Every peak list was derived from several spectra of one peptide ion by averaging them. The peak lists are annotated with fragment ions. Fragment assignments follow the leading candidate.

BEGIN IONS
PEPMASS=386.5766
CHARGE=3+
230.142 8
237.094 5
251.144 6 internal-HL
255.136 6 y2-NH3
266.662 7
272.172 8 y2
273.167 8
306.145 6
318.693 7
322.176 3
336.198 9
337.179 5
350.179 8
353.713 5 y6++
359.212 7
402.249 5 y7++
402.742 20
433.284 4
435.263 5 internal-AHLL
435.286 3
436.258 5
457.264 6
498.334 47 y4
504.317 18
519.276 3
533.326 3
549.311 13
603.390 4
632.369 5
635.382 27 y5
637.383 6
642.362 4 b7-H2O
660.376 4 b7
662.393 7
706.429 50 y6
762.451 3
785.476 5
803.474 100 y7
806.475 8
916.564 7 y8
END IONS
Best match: AGLLPAHLLPR (high, 99%)
Matched intensity: 59%

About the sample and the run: organism=Zea mays. The peptide ions were fragmented by CID.